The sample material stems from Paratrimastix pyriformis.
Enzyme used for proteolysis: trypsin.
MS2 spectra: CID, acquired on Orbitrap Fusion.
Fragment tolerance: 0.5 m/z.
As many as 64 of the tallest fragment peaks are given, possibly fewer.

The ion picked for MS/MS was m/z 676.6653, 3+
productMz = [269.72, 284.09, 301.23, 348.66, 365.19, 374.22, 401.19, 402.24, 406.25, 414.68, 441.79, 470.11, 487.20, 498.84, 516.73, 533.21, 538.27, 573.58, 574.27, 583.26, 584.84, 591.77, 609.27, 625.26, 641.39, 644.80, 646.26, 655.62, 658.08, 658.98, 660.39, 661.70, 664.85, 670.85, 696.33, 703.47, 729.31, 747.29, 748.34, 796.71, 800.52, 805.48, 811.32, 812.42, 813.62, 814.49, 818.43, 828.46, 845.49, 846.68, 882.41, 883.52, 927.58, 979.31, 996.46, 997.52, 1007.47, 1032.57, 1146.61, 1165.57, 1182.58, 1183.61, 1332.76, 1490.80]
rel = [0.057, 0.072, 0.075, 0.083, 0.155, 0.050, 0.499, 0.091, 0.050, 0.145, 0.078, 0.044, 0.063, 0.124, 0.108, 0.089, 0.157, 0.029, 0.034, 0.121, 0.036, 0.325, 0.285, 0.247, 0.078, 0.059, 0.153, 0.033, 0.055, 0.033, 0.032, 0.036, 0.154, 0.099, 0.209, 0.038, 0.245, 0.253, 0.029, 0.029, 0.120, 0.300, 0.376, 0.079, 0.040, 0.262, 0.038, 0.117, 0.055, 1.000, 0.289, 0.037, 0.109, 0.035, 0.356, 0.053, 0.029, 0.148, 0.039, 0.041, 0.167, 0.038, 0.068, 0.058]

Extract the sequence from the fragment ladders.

The 3+ precursor at m/z 676.6653 corresponds to a neutral mass of 2026.974 Da.

From the C-terminus, the y series, with water plus one proton (19.018) as its origin:
y ion 401.19: +382.17 = a gap, not read here
y ion 538.27: +137.08 = H
y ion 625.26: +86.99 = S
y ion 696.33: +71.07 = A
y ion 811.32: +114.99 = D
y ion 882.41: +71.09 = A
y ion 996.46: +114.05 = N
y ion 1182.58: +186.12 = W
How far from the last y ion to MH+? 845.40 = a gap, not read here

b series from the N-terminal end, starting value H+ (1.007):
b ion 533.21: +532.20 = a mass that would fit F + R, or M(+15.99) + R, after taking off the terminal +229.16
b ion 646.26: +113.05 = L/I
b ion 747.29: +101.03 = T
b ion 1032.57: +285.28 = a mass that would fit E + R, or V + W
b ion 1146.61: +114.04 = N
b ion 1332.76: +186.15 = a mass that would fit W, or A + D, or E + G, or S + V
b ion 1490.80: +158.04 = a mass that would fit A + S, or G + T

b 747.29 plus y 1182.58 differs from the neutral mass plus two protons by 99.12 = V

Together the steps give {532.20}LTVWNADASH{382.17}, with each open stretch written as its mass. Mass does not tell L from I, so L stands for either.

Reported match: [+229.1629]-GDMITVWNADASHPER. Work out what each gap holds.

Gap 532.20 -> [+229.1629]-GDM (532.252)
Gap 382.17 -> PER (382.196)
Peptide mass: 2026.973 Da (calculated).

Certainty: 0.99
Fragment matches:
  401.19 y3
  811.32 y7
  996.46 y9
  591.77 y10(2+)
  805.48 b13-H2O(2+) or y14-NH3(2+)
  882.41 y8
  609.27 b9(2+)
  814.49 b13(2+)
  747.29 b5
  625.26 y5
  729.31 b5-H2O
  696.33 y6
  1182.58 y10
  538.27 y4
  646.26 b4
  1032.57 b7
  498.84 y9(2+)
  583.26 y10-NH3(2+) or y10-H2O(2+)
  828.46 b6-H2O
  927.58 b15(2+)
  516.73 b7(2+)
  670.85 precursor-H2O(3+)
  533.21 b3
  348.66 y6(2+)
  812.42 y7 13C
  441.79 y8(2+)
  641.39 y11(2+)
  1332.76 b10
  1490.80 b12
  269.72 y4(2+)
  997.52 y9 13C
  406.25 y7(2+)
  374.22 a2
  1165.57 y10-NH3
  1146.61 b8
  1183.61 y10 13C
  818.43 a6
  883.52 y8 13C